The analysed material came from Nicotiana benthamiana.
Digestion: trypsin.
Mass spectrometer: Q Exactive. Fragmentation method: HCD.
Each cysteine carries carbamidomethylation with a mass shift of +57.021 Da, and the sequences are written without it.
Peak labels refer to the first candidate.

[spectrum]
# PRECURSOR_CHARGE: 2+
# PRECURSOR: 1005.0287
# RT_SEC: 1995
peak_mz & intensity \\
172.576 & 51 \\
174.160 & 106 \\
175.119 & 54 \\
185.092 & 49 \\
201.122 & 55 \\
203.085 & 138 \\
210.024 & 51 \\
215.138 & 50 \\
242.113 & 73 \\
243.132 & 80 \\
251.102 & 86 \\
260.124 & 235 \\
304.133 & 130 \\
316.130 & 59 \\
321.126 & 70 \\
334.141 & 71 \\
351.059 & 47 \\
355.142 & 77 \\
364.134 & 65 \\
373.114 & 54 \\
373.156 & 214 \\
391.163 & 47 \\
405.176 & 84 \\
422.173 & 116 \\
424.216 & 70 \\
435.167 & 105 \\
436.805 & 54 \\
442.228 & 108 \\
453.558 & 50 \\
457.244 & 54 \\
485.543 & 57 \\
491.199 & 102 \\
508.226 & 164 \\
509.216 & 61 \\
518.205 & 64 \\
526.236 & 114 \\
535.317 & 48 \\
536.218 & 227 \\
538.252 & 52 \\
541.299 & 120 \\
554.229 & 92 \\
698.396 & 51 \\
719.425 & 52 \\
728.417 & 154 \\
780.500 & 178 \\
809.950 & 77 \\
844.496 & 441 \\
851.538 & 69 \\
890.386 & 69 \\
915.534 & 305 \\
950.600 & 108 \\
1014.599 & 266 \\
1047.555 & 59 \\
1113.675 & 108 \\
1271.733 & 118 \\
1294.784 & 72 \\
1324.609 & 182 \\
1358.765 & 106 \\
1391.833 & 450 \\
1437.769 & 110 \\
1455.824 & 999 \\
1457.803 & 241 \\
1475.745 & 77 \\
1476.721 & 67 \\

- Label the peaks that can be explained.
  int. PS at 185.09; int. TV at 201.12; b(2) at 203.09; int. PSG at 242.11; int. SY at 251.10; int. ATS at 260.12; b(3) at 304.13; int. APM[+15.9949] at 316.13; b(4)-H2O at 373.16; b(4) at 391.16; int. YPSG at 405.18; int. PSGTV at 442.23; a(5) at 526.24; b(5)-H2O at 536.22; int. PSGTVV at 541.30; b(5) at 554.23; y(15)++ at 728.42; y(8)-CH4SO at 780.50; y(16)++ at 809.95; y(8) at 844.50; y(9)-CH4SO at 851.54; y(9) at 915.53; y(10)-CH4SO at 950.60; y(10) at 1014.60; y(11) at 1113.68; y(13) at 1271.73; y(14) at 1358.77; y(15)-CH4SO at 1391.83; y(15) at 1455.82

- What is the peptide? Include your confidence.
  MATSYPSGTVVAPM[+15.9949]AGLLVK - 99%

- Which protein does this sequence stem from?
  Methylcrotonoyl-CoA carboxylase subunit alpha, mitochondrial (LOC104216169, A0A1U7VDQ2, Nicotiana sylvestris), residues 658 to 677 (other genes whose proteins hold it: 2).

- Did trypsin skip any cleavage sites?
  None present.

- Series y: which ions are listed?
  y8, y9, y10, y11, y13, y14, y15 and y16.